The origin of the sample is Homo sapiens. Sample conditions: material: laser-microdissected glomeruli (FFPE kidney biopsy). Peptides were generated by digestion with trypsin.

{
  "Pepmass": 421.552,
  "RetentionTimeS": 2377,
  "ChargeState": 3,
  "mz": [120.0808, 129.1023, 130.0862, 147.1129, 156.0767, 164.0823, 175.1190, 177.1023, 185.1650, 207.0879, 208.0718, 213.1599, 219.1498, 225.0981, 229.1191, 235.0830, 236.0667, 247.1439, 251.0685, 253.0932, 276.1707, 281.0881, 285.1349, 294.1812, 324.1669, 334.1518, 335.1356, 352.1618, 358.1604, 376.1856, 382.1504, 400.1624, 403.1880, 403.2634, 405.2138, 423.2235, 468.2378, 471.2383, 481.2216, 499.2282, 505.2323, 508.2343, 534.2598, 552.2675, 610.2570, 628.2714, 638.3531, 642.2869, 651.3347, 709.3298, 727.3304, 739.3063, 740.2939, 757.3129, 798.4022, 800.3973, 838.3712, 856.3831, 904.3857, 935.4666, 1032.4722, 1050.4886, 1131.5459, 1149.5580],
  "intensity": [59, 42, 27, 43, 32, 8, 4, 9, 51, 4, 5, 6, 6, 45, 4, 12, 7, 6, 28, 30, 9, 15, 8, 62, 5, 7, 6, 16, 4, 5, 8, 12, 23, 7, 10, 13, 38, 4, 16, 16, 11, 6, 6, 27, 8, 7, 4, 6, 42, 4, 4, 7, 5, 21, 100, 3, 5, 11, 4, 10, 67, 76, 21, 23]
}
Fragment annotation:
m/z 120.0808: imm. F
m/z 129.1023: y1-H2O+
m/z 130.0862: y1-NH3+
m/z 147.1129: y1+
m/z 185.1650: a2+
m/z 213.1599: b2+
m/z 219.1498: int(FV-CO)
m/z 225.0981: int(S[+27.9949]H-CO)
m/z 229.1191: int(VE)
m/z 235.0830: int(S[+27.9949]H-H2O)
m/z 247.1439: int(FV)
m/z 253.0932: int(S[+27.9949]H)
m/z 276.1707: y2-H2O+
m/z 285.1349: int(HF)
m/z 294.1812: y2+
m/z 334.1518: int(VS[+27.9949]H-H2O)
m/z 352.1618: int(VS[+27.9949]H)
m/z 358.1604: int(VEE)
m/z 376.1856: int(FVE)
m/z 382.1504: int(S[+27.9949]HF-H2O)
m/z 400.1624: int(S[+27.9949]HF)
m/z 405.2138: y3-H2O+
m/z 423.2235: y3+
m/z 468.2378: y7++
m/z 499.2282: int(VS[+27.9949]HF)
m/z 505.2323: int(FVEE)
m/z 534.2598: y4-H2O+
m/z 552.2675: y4+
m/z 651.3347: y5+
m/z 798.4022: y6+
m/z 935.4666: y7+
m/z 1032.4722: y8-H2O+
m/z 1050.4886: y8+
m/z 1131.5459: y9-H2O+
m/z 1149.5580: y9+
Potential peptides:
#1 LVS[+27.9949]HFVEEFK (confidence 90%)
Mods: formylation on S3; Monoisotopic mass: 1261.6343 Da; Explained intensity: 77%; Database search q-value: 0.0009; Neutral mass: 1261.634 Da